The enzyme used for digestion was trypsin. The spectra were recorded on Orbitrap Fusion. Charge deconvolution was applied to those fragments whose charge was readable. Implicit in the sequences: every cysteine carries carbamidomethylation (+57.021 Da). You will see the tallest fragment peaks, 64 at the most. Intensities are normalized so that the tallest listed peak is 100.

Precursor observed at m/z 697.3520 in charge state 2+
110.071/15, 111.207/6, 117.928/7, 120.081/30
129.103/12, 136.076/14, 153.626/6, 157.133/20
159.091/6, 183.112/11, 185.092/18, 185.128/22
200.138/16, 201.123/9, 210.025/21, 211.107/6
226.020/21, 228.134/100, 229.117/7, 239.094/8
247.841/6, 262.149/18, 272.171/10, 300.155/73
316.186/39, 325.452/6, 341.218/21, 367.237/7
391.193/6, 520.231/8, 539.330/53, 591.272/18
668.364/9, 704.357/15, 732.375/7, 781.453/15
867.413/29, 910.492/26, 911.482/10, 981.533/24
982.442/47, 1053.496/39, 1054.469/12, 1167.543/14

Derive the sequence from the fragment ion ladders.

Charge 2+ and m/z 697.3520 put the neutral mass of the precursor at 1392.689 Da.

y series, reading in from the C-terminus, initial value water plus a proton (19.018):
y2 262.149: +243.131 = possibly D + K, or R + S (order not shown)
y3 391.193: +129.044 = E
y4 520.231: +129.038 = E
y5 591.272: +71.041 = A
y6 704.357: +113.085 = L/I
y7 867.413: +163.056 = Y
y8 982.442: +115.029 = D
y9 1053.496: +71.054 = A
From the end of the y ladder to the whole peptide (MH+): 340.20 = a gap of unknown composition

From the N-terminus, the b series, with one proton (1.007) as its origin:
b2 228.134: +227.127 = possibly A + R, or L/I + N, or Q + V (order not shown)
b3 341.218: +113.084 = L/I

From these steps alone: {227.127}LADYLAEE{243.131}. I and L are not distinguished.

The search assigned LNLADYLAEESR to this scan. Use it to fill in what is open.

227.127 Da is LN, whose residues add up to 227.127.
243.131 Da is SR, whose residues add up to 243.133.
Calculated mass 1392.689 Da; observed 1392.689 Da.

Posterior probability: 0.99
Explained peaks:
136.076: immonium Y
200.138: a2
211.107: b2-NH3
228.134: b2
262.149: y2
300.155: internal LAD
341.218: b3
391.193: y3
520.231: y4
591.272: y5
704.357: y6
867.413: y7
982.442: y8
1053.496: y9